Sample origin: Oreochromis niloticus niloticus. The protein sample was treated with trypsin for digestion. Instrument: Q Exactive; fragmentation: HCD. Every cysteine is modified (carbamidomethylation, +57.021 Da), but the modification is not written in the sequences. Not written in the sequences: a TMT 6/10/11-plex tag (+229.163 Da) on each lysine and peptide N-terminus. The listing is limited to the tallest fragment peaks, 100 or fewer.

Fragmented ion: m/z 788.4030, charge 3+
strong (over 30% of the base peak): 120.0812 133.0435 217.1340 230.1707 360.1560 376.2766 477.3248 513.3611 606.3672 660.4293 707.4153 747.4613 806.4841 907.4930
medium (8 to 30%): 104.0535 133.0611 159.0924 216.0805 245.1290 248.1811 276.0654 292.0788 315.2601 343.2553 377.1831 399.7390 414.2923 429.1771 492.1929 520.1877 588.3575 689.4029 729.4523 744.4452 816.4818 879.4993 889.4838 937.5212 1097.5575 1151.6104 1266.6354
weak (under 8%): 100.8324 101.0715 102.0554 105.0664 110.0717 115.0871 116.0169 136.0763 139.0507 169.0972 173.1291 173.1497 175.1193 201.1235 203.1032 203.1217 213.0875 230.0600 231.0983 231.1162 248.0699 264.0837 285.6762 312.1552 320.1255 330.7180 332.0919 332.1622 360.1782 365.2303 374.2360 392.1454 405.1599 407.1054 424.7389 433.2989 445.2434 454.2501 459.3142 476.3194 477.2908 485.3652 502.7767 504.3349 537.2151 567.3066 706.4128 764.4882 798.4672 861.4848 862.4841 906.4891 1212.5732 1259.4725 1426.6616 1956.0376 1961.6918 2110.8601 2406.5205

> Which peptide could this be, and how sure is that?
{"IAVFSCPFDCMVTETK": "99%"}

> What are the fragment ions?
376.28	y1
477.32	y2
606.37	y3
707.42	y4
806.48	y5
937.52	y6
1097.56	y7
1212.57	y8
343.26	b1
414.29	b2
513.36	b3
660.43	b4
747.46	b5
907.49	b6
1151.61	b8
1266.64	b9
1426.66	b10
459.31	y2-H2O
588.36	y3-H2O
689.40	y4-H2O
729.45	b5-H2O
889.48	b6-H2O
315.26	a1
485.37	a3
879.50	a6
173.13	int VT-CO
201.12	int VT
203.10	int TE-CO
203.12	int MV-CO
213.09	int TE-H2O
217.13	int PF-CO
230.06	int SC-H2O
231.10	int TE
231.12	int MV
245.13	int PF
248.07	int SC
264.08	int CM-CO
276.07	int DC
292.08	int CM
332.16	int MVT
360.16	int PFD
405.16	int CPF
407.11	int DCM
492.19	int FSCP
520.19	int CPFD
102.06	imm(E)
104.05	imm(M)
120.08	imm(F)
133.04	imm(C(cam))
230.17	intact tag

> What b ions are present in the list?
b1, b2, b3, b4, b5, b6, b8, b9 and b10.

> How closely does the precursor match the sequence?
The error is +4.0 ppm relative to the theoretical m/z of 788.3998.

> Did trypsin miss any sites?
No.

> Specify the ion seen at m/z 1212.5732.
It is y8 at m/z 1212.5732: the last 8 residues (DCMVTETK), charge 1+.